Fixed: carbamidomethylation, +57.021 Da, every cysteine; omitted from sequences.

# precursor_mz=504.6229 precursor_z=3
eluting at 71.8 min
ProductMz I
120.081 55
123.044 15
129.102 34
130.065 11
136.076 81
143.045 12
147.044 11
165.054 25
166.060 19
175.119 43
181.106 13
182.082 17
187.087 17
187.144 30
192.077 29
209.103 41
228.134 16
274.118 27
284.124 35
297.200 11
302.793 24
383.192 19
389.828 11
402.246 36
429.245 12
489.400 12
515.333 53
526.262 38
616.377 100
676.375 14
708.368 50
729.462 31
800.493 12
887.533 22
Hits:
#1 KNPDAVSALTLNIR	0.99
Molecular formula: C65H114N20O21
Calculated mass: 1510.8467 Da
Error: +0.1 ppm
Matched intensity: 40%
Cleavages seen: 8 of 13
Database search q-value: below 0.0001
Species: Proteus mirabilis
Measured neutral mass: 1510.847 Da
What each peak is: 175.119 y1 | 284.124 PDA internal | 383.192 PDAV internal | 402.246 y3 | 515.333 y4 | 526.262 b5 | 616.377 y5 | 729.462 y6 | 800.493 y7 | 887.533 y8

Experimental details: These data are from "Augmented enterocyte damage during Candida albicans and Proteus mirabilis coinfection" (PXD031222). The study's record names Candida albicans and Proteus mirabilis HI4320. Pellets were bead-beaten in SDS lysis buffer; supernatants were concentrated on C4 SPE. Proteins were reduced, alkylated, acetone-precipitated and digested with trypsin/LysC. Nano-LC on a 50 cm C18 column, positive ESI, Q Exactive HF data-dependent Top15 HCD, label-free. The protease here was trypsin. The instrument in this experiment was Q Exactive HF.